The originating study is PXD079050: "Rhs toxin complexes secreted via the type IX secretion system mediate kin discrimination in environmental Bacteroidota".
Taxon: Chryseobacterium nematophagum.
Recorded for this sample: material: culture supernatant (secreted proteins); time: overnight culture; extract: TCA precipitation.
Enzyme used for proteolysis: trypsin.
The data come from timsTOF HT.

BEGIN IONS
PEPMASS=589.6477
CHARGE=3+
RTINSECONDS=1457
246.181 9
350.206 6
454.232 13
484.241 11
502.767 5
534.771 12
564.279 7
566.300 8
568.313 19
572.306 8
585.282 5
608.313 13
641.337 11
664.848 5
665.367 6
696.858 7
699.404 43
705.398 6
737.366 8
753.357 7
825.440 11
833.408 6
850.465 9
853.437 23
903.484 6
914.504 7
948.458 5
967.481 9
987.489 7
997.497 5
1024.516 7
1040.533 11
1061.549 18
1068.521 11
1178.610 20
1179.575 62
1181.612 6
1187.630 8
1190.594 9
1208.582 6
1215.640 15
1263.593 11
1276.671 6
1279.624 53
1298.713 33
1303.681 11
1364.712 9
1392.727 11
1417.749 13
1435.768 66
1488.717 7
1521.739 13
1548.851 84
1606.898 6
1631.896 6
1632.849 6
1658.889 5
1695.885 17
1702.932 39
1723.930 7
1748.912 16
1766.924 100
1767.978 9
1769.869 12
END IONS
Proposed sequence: AM[Oxidation]IHRVENTPNIEVK
Confidence: 0.99
Modifications: oxidation on M2 | Calculated mass: 1765.9145 Da | Explained intensity: 58% | Organism: Chryseobacterium nematophagum | Precursor neutral mass: 1765.921 Da | Order taken from the database: R5-E7, P10-N11, V14-K15
Fragment matches:
* 246.18 = y2
* 699.40 = y6
* 350.21 = y6²⁺
* 914.50 = y8
* 1298.71 = y11
* 1435.77 = y12
* 1548.85 = y13
* 1695.89 = y14
* 853.44 = b7
* 967.48 = b8
* 484.24 = b8²⁺
* 1068.52 = b9
* 534.77 = b9²⁺
* 1279.62 = b11
* 696.86 = b12²⁺
* 1521.74 = b13
* 1417.75 = y12-H2O
* 1631.90 = y14-CH4SO
* 903.48 = b8-CH4SO
* 825.44 = a7
* 1040.53 = a9
* 568.31 = parent-CH4SO³⁺
* 1766.92 = parent
* 454.23 = int(PNIE)